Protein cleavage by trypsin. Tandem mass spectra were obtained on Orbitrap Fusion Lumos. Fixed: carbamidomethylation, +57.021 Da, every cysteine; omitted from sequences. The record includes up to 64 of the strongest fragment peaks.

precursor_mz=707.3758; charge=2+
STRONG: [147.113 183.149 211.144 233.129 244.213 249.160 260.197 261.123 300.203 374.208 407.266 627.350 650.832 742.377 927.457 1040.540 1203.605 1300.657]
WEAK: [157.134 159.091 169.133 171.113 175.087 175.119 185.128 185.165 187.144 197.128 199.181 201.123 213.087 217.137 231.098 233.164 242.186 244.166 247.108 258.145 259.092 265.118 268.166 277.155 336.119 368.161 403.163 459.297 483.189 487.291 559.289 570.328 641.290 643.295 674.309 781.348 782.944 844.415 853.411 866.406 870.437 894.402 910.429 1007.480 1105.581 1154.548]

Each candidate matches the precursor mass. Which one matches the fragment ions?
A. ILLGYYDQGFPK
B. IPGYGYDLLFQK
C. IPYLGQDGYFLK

C fits best. Matched b and y ions per candidate: 4 for A, 6 for B and 18 for C.

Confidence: very high
Fragment ions: y1 (147.113), internal-LG (171.113), a2 (183.149), b2 (211.144), internal-PY-28 (233.129), y2-18 (242.186), internal-YL-28 (249.160), y2 (260.197), internal-PY (261.123), internal-YL (277.155), internal-DGY (336.119), internal-GYF (368.161), b3 (374.208), y3 (407.266), a4 (459.297), internal-DGYF (483.189), b4 (487.291), internal-PYLGQ (559.289), y4 (570.328), y5 (627.350), y11^2+ (650.832), y6 (742.377), b8 (844.415), y7-17 (853.411), y7 (870.437), y8-17 (910.429), y8 (927.457), b9 (1007.480), y9 (1040.540), b10 (1154.548), y10 (1203.605), y11 (1300.657)